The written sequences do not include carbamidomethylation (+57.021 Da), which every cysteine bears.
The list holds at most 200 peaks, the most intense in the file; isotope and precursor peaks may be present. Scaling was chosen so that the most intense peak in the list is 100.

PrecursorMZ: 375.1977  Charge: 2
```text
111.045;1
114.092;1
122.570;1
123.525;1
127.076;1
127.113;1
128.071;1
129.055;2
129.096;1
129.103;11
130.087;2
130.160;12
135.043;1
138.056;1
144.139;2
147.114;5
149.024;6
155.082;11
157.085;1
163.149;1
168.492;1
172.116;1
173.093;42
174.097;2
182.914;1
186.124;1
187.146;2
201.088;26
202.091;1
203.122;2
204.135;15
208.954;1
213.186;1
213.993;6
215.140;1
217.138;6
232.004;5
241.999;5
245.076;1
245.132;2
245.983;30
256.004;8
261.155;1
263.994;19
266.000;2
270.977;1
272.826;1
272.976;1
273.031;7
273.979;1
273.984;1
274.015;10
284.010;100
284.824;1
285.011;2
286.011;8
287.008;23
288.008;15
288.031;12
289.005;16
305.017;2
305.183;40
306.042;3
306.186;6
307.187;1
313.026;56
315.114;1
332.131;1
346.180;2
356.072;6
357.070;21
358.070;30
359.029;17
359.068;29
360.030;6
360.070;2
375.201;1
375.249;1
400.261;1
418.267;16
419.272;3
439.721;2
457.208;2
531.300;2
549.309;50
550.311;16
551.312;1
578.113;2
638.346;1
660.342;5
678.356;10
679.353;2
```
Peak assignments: 549.309 -> y5, 173.093 -> a2, 305.183 -> y3, 201.088 -> b2, 418.267 -> y4, 550.311 -> y5 iso1, 204.135 -> y2, 129.103 -> y1-H2O, 678.356 -> y6, 306.186 -> y3 iso1, 147.114 -> y1, 660.342 -> y6-H2O, 419.272 -> y4 iso1, 346.180 -> int. MLT, 531.300 -> y5-H2O, 679.353 -> y6 iso1, 130.087 -> y1-NH3, 174.097 -> a2 iso1, 375.201 -> prec(2+), 332.131 -> b3, 307.187 -> y3 iso2, 400.261 -> y4-H2O, 186.124 -> y2-H2O, 551.312 -> y5 iso2, 202.091 -> b2 iso1
Peptide call: AEMLTGK
Assignment confidence: weak
Could also be: AEMITGK (weak)
Precursor neutral mass: 748.381 Da

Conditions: Sample source (organism): Homo sapiens. How were the ions fragmented? By HCD.